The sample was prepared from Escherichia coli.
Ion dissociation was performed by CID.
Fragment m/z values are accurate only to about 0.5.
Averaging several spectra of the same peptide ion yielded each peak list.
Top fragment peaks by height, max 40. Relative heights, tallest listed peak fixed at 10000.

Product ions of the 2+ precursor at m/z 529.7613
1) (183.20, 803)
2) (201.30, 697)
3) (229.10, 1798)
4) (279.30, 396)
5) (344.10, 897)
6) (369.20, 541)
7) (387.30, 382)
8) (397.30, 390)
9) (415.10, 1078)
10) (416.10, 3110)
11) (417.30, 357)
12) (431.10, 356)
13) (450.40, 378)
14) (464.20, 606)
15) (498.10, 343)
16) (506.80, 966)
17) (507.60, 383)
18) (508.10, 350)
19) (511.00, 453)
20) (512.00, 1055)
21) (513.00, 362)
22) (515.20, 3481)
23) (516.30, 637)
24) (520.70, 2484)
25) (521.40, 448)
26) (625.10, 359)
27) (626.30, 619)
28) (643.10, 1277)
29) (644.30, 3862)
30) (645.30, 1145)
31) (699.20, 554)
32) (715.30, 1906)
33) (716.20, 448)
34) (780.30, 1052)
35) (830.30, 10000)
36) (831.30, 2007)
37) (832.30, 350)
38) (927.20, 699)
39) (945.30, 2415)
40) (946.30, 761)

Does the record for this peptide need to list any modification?
Nope.

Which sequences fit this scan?
IDDAEVHFL
ID confidence: 0.99

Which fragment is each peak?
b2 229.10; b3 344.10; b4 415.10; y3 416.10; y3+i 417.30; y4 515.20; y4+i 516.30; precursor-H2O²⁺ 520.70; b6-H2O 625.10; y5-H2O 626.30; b6 643.10; y5 644.30; y5+i 645.30; y6 715.30; y6+i 716.20; b7 780.30; y7 830.30; y7+i 831.30; y8 945.30; y8+i 946.30

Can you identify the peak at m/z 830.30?
The peak at m/z 830.30 is the ion y7, which here means the last 7 residues (DAEVHFL), charge 1+.

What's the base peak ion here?
m/z 830.30 corresponds to y7, i.e. the last 7 residues (DAEVHFL), charge 1+.

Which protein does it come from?
Universal stress protein F (uspF, P37903), residues 30 to 38.